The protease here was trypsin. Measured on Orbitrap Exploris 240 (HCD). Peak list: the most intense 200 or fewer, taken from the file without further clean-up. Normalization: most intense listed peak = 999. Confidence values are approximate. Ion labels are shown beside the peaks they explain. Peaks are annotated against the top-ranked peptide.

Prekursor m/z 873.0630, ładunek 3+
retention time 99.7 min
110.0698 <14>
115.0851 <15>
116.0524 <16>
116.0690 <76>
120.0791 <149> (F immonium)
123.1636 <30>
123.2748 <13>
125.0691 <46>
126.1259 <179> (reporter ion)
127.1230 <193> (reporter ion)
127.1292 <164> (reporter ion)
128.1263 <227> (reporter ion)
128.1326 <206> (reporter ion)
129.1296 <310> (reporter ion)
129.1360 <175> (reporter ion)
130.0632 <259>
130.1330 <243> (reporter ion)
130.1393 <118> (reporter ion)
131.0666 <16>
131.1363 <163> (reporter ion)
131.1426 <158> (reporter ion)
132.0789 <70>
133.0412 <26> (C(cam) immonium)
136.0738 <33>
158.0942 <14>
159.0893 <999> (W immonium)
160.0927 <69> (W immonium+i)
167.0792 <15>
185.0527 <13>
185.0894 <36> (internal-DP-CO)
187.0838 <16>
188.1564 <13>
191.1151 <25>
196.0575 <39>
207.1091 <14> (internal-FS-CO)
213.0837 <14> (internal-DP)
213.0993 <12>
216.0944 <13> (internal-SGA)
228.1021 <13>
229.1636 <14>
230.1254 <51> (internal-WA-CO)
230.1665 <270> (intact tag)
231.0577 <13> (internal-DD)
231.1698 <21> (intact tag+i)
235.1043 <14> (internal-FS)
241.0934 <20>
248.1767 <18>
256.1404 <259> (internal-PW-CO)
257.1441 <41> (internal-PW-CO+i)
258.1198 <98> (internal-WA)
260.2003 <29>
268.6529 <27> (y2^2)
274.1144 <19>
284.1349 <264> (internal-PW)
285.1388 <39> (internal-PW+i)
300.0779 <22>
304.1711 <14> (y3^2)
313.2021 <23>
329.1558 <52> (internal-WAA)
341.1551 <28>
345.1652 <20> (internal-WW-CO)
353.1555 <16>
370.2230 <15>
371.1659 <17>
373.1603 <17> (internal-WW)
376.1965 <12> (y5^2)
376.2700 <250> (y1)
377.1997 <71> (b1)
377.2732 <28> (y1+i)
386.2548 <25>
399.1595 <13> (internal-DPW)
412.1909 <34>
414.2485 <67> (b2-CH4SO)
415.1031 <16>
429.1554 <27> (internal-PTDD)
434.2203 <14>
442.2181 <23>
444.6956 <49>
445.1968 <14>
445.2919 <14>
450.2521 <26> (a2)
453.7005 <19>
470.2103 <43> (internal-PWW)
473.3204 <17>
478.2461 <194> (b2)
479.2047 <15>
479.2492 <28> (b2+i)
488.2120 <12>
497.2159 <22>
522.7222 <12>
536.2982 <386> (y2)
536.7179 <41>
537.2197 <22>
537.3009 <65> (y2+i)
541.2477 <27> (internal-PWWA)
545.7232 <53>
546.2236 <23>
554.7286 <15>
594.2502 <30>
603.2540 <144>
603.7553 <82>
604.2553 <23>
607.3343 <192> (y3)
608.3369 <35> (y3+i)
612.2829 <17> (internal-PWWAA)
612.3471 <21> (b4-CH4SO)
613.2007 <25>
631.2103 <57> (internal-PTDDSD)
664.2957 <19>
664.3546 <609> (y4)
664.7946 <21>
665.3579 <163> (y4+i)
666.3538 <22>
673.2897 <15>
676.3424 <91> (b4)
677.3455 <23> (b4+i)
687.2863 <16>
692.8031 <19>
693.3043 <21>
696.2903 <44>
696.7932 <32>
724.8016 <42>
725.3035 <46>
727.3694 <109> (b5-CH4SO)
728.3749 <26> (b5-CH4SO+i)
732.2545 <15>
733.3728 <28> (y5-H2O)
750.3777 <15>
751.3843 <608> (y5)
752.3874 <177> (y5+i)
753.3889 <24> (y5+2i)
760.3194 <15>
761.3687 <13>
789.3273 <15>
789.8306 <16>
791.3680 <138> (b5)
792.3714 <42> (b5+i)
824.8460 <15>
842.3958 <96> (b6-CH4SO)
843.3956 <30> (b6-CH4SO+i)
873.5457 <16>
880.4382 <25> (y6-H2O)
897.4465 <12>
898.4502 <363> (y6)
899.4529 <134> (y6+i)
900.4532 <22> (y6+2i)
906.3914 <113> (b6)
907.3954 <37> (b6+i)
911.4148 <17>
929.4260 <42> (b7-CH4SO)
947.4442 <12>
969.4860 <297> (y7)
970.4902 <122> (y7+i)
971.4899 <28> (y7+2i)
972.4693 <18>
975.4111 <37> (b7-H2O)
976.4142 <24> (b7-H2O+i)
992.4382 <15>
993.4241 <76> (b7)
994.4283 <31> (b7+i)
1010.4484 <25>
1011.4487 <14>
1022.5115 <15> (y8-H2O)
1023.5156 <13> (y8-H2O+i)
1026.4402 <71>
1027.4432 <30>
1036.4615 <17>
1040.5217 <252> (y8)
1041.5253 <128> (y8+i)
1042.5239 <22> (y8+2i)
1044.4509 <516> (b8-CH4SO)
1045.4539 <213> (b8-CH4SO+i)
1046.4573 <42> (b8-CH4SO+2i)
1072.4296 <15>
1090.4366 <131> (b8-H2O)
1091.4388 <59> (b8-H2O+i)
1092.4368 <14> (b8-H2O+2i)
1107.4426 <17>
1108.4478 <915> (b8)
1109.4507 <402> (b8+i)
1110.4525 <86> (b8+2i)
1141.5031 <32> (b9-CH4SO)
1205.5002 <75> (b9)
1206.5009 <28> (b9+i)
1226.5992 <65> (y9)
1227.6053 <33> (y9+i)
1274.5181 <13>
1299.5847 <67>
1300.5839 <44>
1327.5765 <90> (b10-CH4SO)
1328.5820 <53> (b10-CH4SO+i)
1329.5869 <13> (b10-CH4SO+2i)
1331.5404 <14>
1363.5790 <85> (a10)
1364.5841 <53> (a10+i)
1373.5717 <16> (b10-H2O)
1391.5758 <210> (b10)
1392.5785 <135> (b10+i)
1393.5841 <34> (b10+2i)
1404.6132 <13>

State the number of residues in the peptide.
Number of residues: 19.

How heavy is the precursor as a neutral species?
2616.167 Da, which is the difference m/z − 1.00728 multiplied by 3.

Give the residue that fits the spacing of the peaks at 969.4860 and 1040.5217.
The spacing comes out at 71.0357. That corresponds to alanine (A), residue mass 71.0371.

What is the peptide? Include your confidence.
1. [TMT6plex]-M[Oxidation]TPTDDSDPWWAAFSGAC[Carbamidomethyl]K[TMT6plex]: high

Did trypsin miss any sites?
No, none.